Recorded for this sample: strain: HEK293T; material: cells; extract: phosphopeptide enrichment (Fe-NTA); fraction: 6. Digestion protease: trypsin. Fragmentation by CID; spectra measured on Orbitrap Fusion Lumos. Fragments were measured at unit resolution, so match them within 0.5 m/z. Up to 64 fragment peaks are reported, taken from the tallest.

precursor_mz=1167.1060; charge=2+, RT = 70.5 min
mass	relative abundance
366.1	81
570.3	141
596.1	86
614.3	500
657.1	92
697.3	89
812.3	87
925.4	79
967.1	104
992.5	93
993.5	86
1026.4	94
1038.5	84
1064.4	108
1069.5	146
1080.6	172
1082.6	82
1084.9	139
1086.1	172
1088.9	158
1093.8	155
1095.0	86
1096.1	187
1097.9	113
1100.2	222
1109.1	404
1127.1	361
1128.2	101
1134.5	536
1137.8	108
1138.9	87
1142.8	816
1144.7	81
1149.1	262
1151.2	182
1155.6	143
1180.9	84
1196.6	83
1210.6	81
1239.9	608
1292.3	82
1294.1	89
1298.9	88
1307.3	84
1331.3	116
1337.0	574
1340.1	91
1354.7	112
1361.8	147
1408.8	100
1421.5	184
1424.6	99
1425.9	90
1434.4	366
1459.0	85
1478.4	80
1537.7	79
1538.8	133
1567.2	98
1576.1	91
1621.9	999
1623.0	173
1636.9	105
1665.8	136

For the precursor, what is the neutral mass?
The neutral mass is 2332.197 Da, from (m/z − 1.00728) × 2.

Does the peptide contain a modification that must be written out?
The answer is yes: a TMT 6/10/11-plex tag on the N-terminus and phosphorylation on T15.

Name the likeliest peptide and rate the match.
(+229.16)-GLGLGANLTEAQALT(+79.97)PTGPSR
Certainty: 95%

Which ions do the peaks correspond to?
1621.9 -> b15-H3PO4, 614.3 -> y6, 1623.0 -> b15-H3PO4 13C, 1080.6 -> y11-H3PO4, 1155.6 -> b10, 570.3 -> b4, 1665.8 -> y17-H3PO4, 1538.8 -> b14, 1354.7 -> b12, 1408.8 -> b13-NH3 or y13, 1026.4 -> b9, 697.3 -> y7-H3PO4, 812.3 -> b7, 1307.3 -> y12, 925.4 -> b8, 1537.7 -> y15-H3PO4

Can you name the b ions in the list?
b4, b7, b8, b9, b10, b12 and b14.